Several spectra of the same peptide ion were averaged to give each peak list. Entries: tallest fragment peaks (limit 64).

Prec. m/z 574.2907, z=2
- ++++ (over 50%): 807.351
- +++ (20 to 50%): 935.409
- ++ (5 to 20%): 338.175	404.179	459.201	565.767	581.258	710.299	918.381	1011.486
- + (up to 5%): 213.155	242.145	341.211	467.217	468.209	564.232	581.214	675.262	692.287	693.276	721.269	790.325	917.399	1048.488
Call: VLQPENEYR
Probability correct: 99%
Alternatives: none
Modified residues: none
Theoretical neutral mass: 1146.5669 Da
Residues the ladder does not order: Y8-R9
Assigned peaks: b_2 (213.155), LQ internal (242.145), y_2 (338.175), b_3 (341.211), y_6 2+ (404.179), y_7-H2O 2+ (459.201), y_3 (467.217), y_7 2+ (468.209), y_4-NH3 (564.232), precursor-NH3 2+ (565.767), y_4 (581.258), y_5-H2O (692.287), y_5-NH3 (693.276), y_5 (710.299), y_6-NH3 (790.325), y_6 (807.351), y_7-H2O (917.399), y_7-NH3 (918.381), y_7 (935.409), y_8 (1048.488)

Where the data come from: Sampled organism(s): Zea mays. The data were collected using CID fragmentation.